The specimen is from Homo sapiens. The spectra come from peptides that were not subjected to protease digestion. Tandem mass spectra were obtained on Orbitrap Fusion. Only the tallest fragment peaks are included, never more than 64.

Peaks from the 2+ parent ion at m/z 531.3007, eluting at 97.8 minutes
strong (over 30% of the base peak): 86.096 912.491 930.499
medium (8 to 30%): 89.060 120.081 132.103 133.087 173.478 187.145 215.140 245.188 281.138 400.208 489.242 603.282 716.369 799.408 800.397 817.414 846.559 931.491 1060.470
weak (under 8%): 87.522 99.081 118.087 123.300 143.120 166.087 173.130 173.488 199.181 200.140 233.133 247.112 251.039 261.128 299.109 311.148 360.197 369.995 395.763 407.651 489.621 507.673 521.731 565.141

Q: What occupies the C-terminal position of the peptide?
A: Leucine or isoleucine, symbol L/I.

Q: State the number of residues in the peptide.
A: Peptide length = 9 residues.

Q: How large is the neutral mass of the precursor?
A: First m/z − 1.00728, then × 2: 1060.587 Da.

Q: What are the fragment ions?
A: 86.096 -> immonium L/I; 132.103 -> y1; 187.145 -> internal-LT-CO; 215.140 -> internal-LT; 233.133 -> internal-M[Oxidation]L-CO; 245.188 -> y2; 247.112 -> b2; 261.128 -> internal-M[Oxidation]L; 360.197 -> b3; 489.242 -> b4; 603.282 -> b5; 716.369 -> b6; 799.408 -> b7-H2O; 800.397 -> b7-NH3; 817.414 -> b7; 912.491 -> b8-H2O; 930.499 -> b8

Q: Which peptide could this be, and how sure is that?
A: VM[Oxidation]LENLTLI - 99%

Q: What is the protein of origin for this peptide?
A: Zinc finger protein 776 (ZNF776, Q68DI1), residues 42 to 50.

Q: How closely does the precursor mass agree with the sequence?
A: Taking 531.2992 as the calculated m/z, the error equals +2.8 ppm.